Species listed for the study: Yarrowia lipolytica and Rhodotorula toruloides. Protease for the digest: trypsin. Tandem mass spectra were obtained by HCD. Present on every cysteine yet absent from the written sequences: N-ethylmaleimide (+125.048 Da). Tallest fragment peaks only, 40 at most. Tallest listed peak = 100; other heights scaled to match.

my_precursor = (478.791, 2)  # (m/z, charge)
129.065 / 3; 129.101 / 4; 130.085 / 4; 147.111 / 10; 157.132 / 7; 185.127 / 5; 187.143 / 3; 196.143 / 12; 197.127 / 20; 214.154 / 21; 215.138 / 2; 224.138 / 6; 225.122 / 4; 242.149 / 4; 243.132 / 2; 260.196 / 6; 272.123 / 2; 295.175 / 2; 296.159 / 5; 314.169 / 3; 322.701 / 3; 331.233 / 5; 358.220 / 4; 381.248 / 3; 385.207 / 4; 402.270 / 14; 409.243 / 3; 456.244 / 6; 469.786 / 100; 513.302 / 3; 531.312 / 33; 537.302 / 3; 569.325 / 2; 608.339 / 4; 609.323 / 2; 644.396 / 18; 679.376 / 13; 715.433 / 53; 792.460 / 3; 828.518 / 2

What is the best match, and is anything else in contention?
QIALQ(+0.98)AAIK
How sure: high, 99%
Competing matches: none found

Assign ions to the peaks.
y1 (147.111), y2 (260.196), y3 (331.233), y4 (402.270), y5 (531.312), y6 (644.396), y6(2+) (322.701), y7 (715.433), y7(2+) (358.220), y8 (828.518), b2 (242.149), y1-H2O (129.101), y1-NH3 (130.085), b2-H2O (224.138), b2-NH3 (225.122), b3-H2O (295.175), b3-NH3 (296.159), b4-NH3 (409.243), b5-H2O (537.302), b6-H2O (608.339), b6-NH3 (609.323), b7-H2O (679.376), b8-H2O (792.460), a2 (214.154), precursor-H2O(2+) (469.786), internal-IA-CO (157.132), internal-IA (185.127), internal-LQ(+0.98)-CO (215.138), internal-LQ(+0.98) (243.132), internal-Q(+0.98)AA (272.123), internal-ALQ(+0.98) (314.169), internal-ALQ(+0.98)A (385.207)

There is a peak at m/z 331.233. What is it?
m/z 331.233 is y3: the last 3 residues (AIK), charge 1+.

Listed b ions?
b2.

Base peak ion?
The peak at m/z 469.786 is assigned to precursor-H2O(2+), which represents the whole peptide after loss of water.